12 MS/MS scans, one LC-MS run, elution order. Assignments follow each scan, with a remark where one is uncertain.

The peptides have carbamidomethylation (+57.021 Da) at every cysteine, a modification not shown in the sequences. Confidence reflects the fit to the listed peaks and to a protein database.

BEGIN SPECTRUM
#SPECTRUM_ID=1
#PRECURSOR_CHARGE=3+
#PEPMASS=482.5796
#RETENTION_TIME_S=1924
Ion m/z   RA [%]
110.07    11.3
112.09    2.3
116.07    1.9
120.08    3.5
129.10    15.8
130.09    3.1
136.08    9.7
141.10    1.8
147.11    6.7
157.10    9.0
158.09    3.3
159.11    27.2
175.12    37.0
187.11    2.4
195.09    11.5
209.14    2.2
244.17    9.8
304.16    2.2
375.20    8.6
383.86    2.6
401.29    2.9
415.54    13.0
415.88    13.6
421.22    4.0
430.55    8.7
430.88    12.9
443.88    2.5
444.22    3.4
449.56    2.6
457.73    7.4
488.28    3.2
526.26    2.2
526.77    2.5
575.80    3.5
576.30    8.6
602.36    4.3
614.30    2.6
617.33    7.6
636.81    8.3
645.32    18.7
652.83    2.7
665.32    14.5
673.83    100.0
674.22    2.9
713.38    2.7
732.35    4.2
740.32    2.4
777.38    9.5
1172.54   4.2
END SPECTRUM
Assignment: VGHVYRDELAER at M+2
Probability: 90%
Formula: C62H98N20O20
Bonds covered: 9 of 11
Protein: Cupin type-1 domain-containing protein (LOC101260540, A0A3Q7H3C7)
Ions assigned:
175.12: y1
304.16: y2
375.20: y3
488.28: y4
617.33: y5
732.35: y6
526.26: y8^2
575.80: y9^2
157.10: b2
158.09: y1-NH3
526.77: b9-NH3^2
129.10: a2
110.07: H immonium
112.09: R-NH3 immonium
136.08: Y immonium
576.30: y9^2+i

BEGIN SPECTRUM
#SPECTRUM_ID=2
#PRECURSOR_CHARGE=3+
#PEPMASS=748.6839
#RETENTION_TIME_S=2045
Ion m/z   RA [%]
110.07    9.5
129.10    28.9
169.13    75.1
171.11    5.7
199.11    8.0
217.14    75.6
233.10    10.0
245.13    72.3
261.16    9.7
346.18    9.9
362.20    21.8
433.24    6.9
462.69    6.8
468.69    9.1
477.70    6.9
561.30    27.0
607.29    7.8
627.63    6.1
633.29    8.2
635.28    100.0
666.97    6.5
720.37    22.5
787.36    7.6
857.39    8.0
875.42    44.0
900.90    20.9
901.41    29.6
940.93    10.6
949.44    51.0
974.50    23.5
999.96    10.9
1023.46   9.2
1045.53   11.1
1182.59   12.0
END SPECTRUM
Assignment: LMTPSNTNSDHAVAQDGAATNK at M+1
Probability: 99%
Formula: C90H147N29O36S
Bonds covered: 12 of 21
Protein: DNA/RNA-binding protein Alba-like domain-containing protein (A0A3Q7EM92)
Ions assigned:
261.16: y2
362.20: y3
433.24: y4
561.30: y6
875.42: y9
974.50: y10
1045.53: y11
1182.59: y12
857.39: y17^2
900.90: y18^2
949.44: y19^2
633.29: y19^3
999.96: y20^2
666.97: y20^3
245.13: b2
346.18: b3
635.28: b12^2
129.10: y1-H2O
787.36: y8-NH3
940.93: y19-NH3^2
217.14: a2
171.11: int(AV)
199.11: int(TP)
233.10: int(MT)
110.07: H immonium
901.41: y18^2+i

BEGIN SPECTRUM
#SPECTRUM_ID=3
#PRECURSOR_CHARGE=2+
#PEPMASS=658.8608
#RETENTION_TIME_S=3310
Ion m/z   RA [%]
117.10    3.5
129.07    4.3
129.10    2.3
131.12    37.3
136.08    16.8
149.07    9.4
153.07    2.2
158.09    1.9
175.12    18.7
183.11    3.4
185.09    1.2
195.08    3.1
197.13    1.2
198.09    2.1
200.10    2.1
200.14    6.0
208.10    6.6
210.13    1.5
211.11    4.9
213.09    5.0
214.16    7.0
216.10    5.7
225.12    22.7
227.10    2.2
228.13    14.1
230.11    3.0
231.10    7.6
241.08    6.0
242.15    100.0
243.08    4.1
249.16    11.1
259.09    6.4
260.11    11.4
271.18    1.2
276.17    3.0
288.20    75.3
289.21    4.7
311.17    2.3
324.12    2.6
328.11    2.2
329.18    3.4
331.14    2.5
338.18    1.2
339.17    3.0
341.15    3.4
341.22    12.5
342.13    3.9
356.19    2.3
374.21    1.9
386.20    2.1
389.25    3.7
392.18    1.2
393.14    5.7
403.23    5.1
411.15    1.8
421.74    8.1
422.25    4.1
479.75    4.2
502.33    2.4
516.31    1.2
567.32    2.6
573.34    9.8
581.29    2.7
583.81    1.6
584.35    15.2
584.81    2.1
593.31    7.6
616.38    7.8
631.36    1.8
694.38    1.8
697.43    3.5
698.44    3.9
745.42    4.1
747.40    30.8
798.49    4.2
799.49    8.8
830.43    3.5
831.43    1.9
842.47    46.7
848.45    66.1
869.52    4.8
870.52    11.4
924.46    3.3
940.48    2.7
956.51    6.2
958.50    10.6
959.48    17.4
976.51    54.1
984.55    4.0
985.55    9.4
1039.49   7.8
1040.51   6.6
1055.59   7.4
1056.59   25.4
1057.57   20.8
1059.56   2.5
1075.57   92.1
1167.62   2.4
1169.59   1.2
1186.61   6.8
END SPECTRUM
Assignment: LQVQTSSGLDLR
Probability: 99%
Formula: C55H97N17O20
Bonds covered: 9 of 11
Protein: Citrate synthase (LOC101249011, A0A3Q7EHA9)
Ions assigned:
175.12: y1
288.20: y2
403.23: y3
516.31: y4
573.34: y5
747.40: y7
848.45: y8
976.51: y9
1075.57: y10
242.15: b2
341.22: b3
158.09: y1-NH3
271.18: y2-NH3
386.20: y3-NH3
830.43: y8-H2O
831.43: y8-NH3
958.50: y9-H2O
959.48: y9-NH3
479.75: y9-H2O^2
1057.57: y10-H2O
1186.61: y11-NH3
593.31: y11-H2O^2
225.12: b2-NH3
214.16: a2
200.14: int(QV-CO)
228.13: int(QV)
230.11: int(QT)
311.17: int(VQT-H2O)
329.18: int(VQT)
356.19: int(QVQ)

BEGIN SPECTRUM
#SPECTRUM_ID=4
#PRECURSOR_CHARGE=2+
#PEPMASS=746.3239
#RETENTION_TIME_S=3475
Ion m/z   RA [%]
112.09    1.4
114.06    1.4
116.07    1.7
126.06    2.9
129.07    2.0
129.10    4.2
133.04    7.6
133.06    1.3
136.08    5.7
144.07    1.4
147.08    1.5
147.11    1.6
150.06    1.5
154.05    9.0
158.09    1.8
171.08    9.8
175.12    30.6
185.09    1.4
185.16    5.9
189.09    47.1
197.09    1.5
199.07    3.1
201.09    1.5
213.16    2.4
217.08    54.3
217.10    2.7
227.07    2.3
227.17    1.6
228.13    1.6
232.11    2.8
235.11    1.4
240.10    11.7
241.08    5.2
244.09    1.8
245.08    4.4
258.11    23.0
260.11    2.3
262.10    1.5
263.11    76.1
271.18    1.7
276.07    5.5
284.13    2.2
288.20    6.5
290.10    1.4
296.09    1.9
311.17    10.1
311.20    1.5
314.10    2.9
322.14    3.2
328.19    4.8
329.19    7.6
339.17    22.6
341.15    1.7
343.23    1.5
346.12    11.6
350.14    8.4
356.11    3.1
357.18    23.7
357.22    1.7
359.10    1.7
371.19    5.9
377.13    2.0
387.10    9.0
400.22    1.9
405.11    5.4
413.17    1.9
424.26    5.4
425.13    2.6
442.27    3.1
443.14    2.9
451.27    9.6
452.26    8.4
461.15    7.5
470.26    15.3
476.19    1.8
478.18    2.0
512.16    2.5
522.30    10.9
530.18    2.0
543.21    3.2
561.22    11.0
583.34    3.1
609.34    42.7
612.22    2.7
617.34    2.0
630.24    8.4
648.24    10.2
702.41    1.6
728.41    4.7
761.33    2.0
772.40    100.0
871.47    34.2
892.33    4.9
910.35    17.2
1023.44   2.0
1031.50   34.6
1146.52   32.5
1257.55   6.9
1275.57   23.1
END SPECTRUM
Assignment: SEEDCVYSAYIR
Probability: 99%
Formula: C63H94N16O24S
Bonds covered: 10 of 11
Protein: PLAT domain-containing protein (LOC101262805, A0A3Q7G505)
Ions assigned:
175.12: y1
288.20: y2
451.27: y3
522.30: y4
609.34: y5
772.40: y6
871.47: y7
1031.50: y8
1146.52: y9
1275.57: y10
217.08: b2
346.12: b3
461.15: b4
158.09: y1-NH3
271.18: y2-NH3
1257.55: y10-H2O
199.07: b2-H2O
443.14: b4-H2O
189.09: a2
227.07: int(ED-H2O)
232.11: int(CV-CO)
235.11: int(AY)
245.08: int(ED)
260.11: int(CV)
276.07: int(DC)
322.14: int(YSA)
387.10: int(EDC-H2O)
405.11: int(EDC)
112.09: R-NH3 immonium
133.04: C(cam) immonium
136.08: Y immonium

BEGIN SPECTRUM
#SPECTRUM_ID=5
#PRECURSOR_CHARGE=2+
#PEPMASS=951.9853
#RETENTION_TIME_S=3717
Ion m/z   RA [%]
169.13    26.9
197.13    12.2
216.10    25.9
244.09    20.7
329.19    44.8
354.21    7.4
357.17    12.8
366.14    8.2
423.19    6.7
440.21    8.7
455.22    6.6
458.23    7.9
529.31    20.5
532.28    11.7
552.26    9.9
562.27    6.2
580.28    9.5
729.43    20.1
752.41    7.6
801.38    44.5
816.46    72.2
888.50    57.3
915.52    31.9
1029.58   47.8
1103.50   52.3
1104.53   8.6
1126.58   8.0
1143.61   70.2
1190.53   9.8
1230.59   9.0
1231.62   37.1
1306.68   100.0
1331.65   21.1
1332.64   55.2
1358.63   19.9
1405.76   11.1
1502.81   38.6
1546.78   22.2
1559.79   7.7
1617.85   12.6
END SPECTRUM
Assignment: TNAGGPVYNNVSSLTVGPR
Probability: 99%
Formula: C81H131N25O28
Bonds covered: 12 of 18
Ions assigned:
329.19: y3
529.31: y5
729.43: y7
816.46: y8
915.52: y9
1029.58: y10
1143.61: y11
1306.68: y12
1405.76: y13
1502.81: y14
1559.79: y15
216.10: b2
1126.58: y11-NH3
580.28: b7-NH3
169.13: int(PV-CO)
197.13: int(PV)

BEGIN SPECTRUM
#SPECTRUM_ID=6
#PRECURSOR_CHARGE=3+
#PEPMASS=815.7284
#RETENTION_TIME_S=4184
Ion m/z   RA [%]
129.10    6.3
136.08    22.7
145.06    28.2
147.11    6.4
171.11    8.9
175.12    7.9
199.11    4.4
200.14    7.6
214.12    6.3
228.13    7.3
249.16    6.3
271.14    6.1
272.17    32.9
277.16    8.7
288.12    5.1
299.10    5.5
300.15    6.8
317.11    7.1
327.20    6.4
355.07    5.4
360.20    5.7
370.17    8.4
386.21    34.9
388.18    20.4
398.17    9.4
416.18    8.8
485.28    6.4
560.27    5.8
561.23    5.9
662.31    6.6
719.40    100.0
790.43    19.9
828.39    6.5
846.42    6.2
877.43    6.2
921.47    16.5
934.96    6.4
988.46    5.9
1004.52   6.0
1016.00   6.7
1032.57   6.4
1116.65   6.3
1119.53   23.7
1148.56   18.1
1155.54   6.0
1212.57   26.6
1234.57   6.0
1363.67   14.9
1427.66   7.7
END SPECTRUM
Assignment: SGN[+0.9840]GVYLVNLSQGSM[+15.9949]MAPHVNPR
Probability: 90%
Formula: C103H165N31O34S2
Bonds covered: 14 of 22
Ions assigned:
175.12: y1
272.17: y2
386.21: y3
485.28: y4
719.40: y6
360.20: y6^2
790.43: y7
921.47: y8
1155.54: y10
1212.57: y11
1427.66: y13
877.43: y16^2
145.06: b2
317.11: b4
416.18: b5
1148.56: y11-CH4SO
662.31: y12-NH3^2
299.10: b4-H2O
398.17: b5-H2O
561.23: b6-H2O
388.18: a5
200.14: int(NL-CO)
214.12: int(VN)
228.13: int(NL)
249.16: int(YL-CO)
277.16: int(YL)
327.20: int(LVN)
136.08: Y immonium

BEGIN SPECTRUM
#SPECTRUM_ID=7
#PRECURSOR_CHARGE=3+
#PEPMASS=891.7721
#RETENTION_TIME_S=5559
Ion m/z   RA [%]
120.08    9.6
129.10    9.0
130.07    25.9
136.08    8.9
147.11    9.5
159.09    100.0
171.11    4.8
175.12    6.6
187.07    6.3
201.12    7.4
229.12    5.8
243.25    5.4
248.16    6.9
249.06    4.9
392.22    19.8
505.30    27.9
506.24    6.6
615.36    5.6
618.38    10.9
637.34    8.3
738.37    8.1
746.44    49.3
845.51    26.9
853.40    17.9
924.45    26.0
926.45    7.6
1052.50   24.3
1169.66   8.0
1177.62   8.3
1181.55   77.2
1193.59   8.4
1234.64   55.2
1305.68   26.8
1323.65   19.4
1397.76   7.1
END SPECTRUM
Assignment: DAVTHLTDAQEWAGGGSMVGAILGSTK at M+1
Probability: 99%
Formula: C114H182N32O40S
Bonds covered: 17 of 26
Protein: phosphoglycolate phosphatase (LOC101249417, A0A3Q7IQB7)
Ions assigned:
147.11: y1
248.16: y2
392.22: y4
505.30: y5
618.38: y6
746.44: y8
845.51: y9
1177.62: y13
1234.64: y14
1305.68: y15
187.07: b2
637.34: b6
738.37: b7
853.40: b8
924.45: b9
1052.50: b10
1181.55: b11
129.10: y1-H2O
159.09: y3-H2O^2
506.24: b5-H2O
171.11: int(AV)
201.12: int(VT)

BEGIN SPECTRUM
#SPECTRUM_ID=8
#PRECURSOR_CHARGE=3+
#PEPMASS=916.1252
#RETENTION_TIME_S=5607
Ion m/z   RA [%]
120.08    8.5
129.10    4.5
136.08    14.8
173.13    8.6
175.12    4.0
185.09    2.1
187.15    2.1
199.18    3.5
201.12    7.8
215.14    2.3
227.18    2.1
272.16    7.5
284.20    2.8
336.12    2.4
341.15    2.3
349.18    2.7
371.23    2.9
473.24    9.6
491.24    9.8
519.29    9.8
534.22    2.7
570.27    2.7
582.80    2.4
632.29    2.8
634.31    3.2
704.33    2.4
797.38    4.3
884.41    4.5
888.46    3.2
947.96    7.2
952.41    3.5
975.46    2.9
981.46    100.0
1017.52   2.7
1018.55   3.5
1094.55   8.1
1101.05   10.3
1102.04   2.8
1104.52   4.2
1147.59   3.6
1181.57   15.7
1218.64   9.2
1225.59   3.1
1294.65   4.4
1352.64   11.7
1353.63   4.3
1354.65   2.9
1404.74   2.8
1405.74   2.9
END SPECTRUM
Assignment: LISSPLTM[+15.9949]ASYGDVLSLPSYDAVSSR at M+1
Probability: 99%
Formula: C120H193N29O42S
Bonds covered: 13 of 25
Protein: Uncharacterized protein (LOC101262892, A0A3Q7J3G4)
Ions assigned:
175.12: y1
349.18: y3
519.29: y5
634.31: y6
797.38: y7
884.41: y8
981.46: y9
491.24: y9^2
1094.55: y10
1181.57: y11
1294.65: y12
227.18: b2
1017.52: b10
1352.64: b13
199.18: a2
173.13: int(IS-CO)
185.09: int(SP)
187.15: int(LT-CO)
201.12: int(IS)
215.14: int(LT)
336.12: int(YGD)
534.22: int(PSYDA)
136.08: Y immonium

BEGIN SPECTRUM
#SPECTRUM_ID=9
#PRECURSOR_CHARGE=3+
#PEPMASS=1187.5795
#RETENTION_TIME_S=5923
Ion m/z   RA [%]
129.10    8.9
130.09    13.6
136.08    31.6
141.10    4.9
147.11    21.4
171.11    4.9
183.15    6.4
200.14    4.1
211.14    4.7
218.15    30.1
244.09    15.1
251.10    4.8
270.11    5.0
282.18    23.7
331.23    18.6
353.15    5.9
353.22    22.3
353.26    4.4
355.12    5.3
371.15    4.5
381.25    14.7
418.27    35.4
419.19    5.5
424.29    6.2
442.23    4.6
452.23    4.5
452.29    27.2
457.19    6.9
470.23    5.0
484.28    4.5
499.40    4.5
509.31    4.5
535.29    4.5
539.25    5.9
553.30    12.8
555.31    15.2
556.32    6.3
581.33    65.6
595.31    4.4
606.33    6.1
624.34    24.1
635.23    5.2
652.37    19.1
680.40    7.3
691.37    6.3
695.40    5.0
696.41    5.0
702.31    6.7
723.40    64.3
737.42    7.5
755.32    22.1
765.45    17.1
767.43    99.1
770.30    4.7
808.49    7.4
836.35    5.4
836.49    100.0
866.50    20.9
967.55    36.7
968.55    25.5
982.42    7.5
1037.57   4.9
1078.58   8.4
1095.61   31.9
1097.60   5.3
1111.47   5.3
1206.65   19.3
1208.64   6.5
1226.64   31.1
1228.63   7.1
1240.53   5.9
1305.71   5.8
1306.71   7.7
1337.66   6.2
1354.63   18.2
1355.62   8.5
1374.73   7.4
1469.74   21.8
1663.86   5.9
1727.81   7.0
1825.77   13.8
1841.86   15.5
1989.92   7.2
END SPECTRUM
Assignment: APIAVGDVIPDGTVSYFDEQDQM[+15.9949]QTVSVYSLAK at M+1
Probability: 60%
Next best: APIAVGDVIP[+15.9949]DGTVSYFDEQDQMQTVSVYSLAK at M+1 (35%)
Protein: Glutaredoxin-dependent peroxiredoxin (TPx1, Q7Y240)
Ions assigned for the first candidate:
147.11: y1
218.15: y2
331.23: y3
418.27: y4
581.33: y5
680.40: y6
767.43: y7
866.50: y8
967.55: y9
484.28: y9^2
1095.61: y10
282.18: b3
353.22: b4
452.29: b5
509.31: b6
624.34: b7
723.40: b8
836.49: b9
1305.71: b14
129.10: y1-H2O
130.09: y1-NH3
200.14: y2-H2O
1078.58: y10-NH3
606.33: b7-H2O
1374.73: b15-H2O
141.10: a2
424.29: a5
808.49: a9
171.11: int(AV)
183.15: int(PI-CO)
211.14: int(PI)
244.09: int(QD)
251.10: int(SY)
270.11: int(PDG)
371.15: int(PDGT)
381.25: int(PIAV)
470.23: int(PDGTV)
553.30: int(PIAVGD)
136.08: Y immonium
1306.71: b14+i

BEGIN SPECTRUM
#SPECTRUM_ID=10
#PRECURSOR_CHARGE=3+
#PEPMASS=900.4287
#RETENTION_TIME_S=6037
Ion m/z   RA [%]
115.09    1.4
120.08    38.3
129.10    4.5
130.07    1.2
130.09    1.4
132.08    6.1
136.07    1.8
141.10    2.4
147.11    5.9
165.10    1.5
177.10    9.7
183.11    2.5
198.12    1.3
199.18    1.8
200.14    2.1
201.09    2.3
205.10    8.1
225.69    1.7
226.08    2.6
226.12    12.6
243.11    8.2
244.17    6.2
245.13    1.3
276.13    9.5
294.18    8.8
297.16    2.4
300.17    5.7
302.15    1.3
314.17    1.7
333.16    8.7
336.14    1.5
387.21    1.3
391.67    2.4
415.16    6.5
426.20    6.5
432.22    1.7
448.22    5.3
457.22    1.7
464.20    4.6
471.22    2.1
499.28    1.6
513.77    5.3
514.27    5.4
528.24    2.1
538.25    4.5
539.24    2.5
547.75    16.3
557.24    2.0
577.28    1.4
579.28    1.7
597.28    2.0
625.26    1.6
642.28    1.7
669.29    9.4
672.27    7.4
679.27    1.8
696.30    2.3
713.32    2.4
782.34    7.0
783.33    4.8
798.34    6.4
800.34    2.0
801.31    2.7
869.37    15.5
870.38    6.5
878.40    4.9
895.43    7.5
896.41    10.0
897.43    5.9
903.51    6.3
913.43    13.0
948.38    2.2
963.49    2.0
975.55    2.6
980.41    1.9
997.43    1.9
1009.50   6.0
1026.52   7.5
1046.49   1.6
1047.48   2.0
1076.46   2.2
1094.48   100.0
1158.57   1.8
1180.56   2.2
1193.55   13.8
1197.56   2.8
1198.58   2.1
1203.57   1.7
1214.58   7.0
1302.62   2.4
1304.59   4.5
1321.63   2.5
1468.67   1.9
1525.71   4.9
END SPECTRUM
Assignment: NQGDINASLLM[+15.9949]GFQVPQAEMDEFK at M+1
Probability: 90%
Formula: C116H180N30O40S2
Bonds covered: 20 of 23
Ions assigned:
147.11: y1
294.18: y2
538.25: y4
669.29: y5
798.34: y6
869.37: y7
997.43: y8
1094.48: y9
547.75: y9^2
1193.55: y10
597.28: y10^2
1321.63: y11
1468.67: y12
1525.71: y13
243.11: b2
415.16: b4
528.24: b5
642.28: b6
713.32: b7
800.34: b8
913.43: b9
1026.52: b10
129.10: y1-H2O
130.09: y1-NH3
980.41: y8-NH3
1076.46: y9-H2O
539.24: y9-NH3^2
1304.59: y11-NH3
226.08: b2-NH3
625.26: b6-NH3
696.30: b7-NH3
782.34: b8-H2O
783.33: b8-NH3
895.43: b9-H2O
896.41: b9-NH3
1009.50: b10-NH3
177.10: int(GF-CO)
198.12: int(PQ-CO)
201.09: int(AE)
205.10: int(GF)
226.12: int(PQ)
276.13: int(FQ)
297.16: int(PQA)
333.16: int(GFQ)
426.20: int(PQAE)
432.22: int(GFQV)
557.24: int(PQAEM)
672.27: int(PQAEMD)
120.08: F immonium

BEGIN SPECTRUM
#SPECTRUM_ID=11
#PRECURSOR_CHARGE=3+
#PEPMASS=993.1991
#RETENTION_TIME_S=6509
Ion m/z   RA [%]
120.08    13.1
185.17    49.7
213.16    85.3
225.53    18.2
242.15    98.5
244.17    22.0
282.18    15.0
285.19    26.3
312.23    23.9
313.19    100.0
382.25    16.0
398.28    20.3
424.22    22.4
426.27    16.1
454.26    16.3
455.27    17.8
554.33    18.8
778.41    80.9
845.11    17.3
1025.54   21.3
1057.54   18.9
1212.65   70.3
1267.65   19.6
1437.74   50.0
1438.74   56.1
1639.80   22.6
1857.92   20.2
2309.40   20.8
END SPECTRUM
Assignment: AGLALQPIATALFAN[+0.9840]SPFTEGKPNGYLSK
Probability: 70%
Next best: AGLALQPIATALFANSPFTEGKPNGYLSK at M+1 (20%)
Protein: Glutamate--cysteine ligase, chloroplastic (GSH1, O22493)
Ions assigned for the first candidate:
778.41: y7
1437.74: y13
1639.80: y15
1857.92: y17
1212.65: y23^2
242.15: b3
313.19: b4
426.27: b5
554.33: b6
1267.65: y24-H2O^2
285.19: a4
398.28: a5
120.08: F immonium
1438.74: y13+i

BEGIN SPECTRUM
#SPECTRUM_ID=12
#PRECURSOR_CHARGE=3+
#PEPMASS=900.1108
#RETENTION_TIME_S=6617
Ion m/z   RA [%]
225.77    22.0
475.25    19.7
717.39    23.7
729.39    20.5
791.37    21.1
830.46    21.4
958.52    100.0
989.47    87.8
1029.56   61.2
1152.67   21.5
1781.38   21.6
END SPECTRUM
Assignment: SQDYEIGDGTTGVVVM[+15.9949]AGALLEQAEK at M+1
Probability: 60%
Ions assigned:
475.25: y4
717.39: y6
830.46: y7
958.52: y9
1029.56: y10

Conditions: Biological source: Solanum lycopersicum. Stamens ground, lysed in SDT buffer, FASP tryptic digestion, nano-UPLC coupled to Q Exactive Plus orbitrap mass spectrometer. The sample: strain: Micro-Tom; material: stamens from 10 mm floral buds. The digest was prepared with trypsin.